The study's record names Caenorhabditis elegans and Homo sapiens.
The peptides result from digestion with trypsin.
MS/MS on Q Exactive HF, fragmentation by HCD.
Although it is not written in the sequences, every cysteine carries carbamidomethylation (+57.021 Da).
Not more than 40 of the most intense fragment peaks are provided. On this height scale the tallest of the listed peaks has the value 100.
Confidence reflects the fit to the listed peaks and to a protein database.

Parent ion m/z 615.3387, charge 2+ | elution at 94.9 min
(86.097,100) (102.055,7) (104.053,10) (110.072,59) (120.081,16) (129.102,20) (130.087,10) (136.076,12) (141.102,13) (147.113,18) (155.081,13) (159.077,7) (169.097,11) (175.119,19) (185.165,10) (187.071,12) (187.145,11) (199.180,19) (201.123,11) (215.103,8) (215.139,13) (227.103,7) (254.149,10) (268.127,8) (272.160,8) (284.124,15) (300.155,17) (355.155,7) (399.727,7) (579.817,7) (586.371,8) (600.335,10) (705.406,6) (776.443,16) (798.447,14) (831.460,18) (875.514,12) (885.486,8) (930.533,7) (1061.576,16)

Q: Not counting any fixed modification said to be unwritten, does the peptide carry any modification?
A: No, none.

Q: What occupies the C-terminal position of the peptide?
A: R, arginine.

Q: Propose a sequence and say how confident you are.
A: APGEVAQFVGVR - 99%

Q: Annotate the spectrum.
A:
  102.055 imm(E)
  120.081 imm(F)
  141.102 a2+
  169.097 b2+
  175.119 y1+
  284.124 int. PGE
  300.155 int. EVA
  579.817 y11++
  705.406 y6+
  776.443 y7+
  875.514 y8+
  1061.576 y10+

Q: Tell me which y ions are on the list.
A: y1, y6, y7, y8, y10 and y11.